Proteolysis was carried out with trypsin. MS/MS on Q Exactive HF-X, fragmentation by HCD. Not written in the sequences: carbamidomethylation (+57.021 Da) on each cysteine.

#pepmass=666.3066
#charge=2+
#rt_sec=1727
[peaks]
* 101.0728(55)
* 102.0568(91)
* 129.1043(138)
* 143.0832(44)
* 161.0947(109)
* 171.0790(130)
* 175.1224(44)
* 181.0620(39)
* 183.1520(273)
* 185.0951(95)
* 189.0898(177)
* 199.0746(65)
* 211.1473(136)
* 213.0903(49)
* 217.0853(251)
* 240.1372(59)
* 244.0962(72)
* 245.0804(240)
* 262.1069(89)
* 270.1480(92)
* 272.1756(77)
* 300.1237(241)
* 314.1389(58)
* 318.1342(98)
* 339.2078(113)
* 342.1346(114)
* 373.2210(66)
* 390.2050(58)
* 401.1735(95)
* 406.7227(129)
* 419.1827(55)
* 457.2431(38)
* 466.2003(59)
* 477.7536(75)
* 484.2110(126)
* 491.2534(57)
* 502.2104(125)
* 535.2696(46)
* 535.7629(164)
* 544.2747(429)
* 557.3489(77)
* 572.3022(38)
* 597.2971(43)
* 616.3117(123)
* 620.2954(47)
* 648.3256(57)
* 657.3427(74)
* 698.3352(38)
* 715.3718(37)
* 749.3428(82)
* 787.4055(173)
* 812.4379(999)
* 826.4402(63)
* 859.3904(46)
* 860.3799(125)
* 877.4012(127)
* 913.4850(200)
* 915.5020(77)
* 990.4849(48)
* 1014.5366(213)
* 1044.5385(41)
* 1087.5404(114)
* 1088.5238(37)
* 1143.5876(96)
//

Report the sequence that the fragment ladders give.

Precursor m/z 666.3066, charge 2+, neutral mass 1330.599 Da.

Start at 19.018 (water plus a proton) and follow the y series from the C-terminus:
y2 262.1069: +243.0891 = a mass that would fit D + Q, or E + N, or G + W
y3 390.2050: +128.0981 = K
y4 491.2534: +101.0484 = T
y5 620.2954: +129.0420 = E
y6 749.3428: +129.0474 = E
y7 877.4012: +128.0584 = Q
y8 990.4849: +113.0837 = L/I
y9 1087.5404: +97.0555 = P
Delta mass, final y ion to intact peptide (MH+): 244.07 = a mass that would fit D + E

b series read N-terminus first; origin at a proton (1.007):
b2 245.0804: +244.0731 = a mass that would fit D + E, or M(+15.99) + P
b3 342.1346: +97.0542 = P

Sequence with mass gaps: [244.0731]PLQEETK[243.0891]. L = Leu or Ile.

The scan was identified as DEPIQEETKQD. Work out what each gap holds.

Gap 244.0731 -> DE (244.070)
Gap 243.0891 -> QD (243.086)
Whole peptide: calculated 1330.589 Da, measured 1330.599.

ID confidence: high, 90%
Annotated peaks: 262.1069 y2, 390.2050 y3, 491.2534 y4, 620.2954 y5, 749.3428 y6, 877.4012 y7, 990.4849 y8, 1087.5404 y9, 544.2747 y9^2+, 245.0804 b2, 342.1346 b3, 535.7629 b9^2+, 244.0962 y2-H2O, 859.3904 y7-H2O, 860.3799 y7-NH3, 535.2696 y9-H2O^2+, 217.0853 a2, 314.1389 a3, 339.2078 internal-PIQ, 597.2971 internal-PIQEE, 101.0728 immonium Q, 102.0568 immonium E
Probable co-eluting peptide: TSETTPVNETPR, 2+, precursor 666.33. Ions: 175.1224 y1, 189.0898 b2, 272.1756 y2, 318.1342 b3, 419.1827 b4, 616.3117 y5, 812.4379 y7, 913.4850 y8, 1014.5366 y9, 1143.5876 y10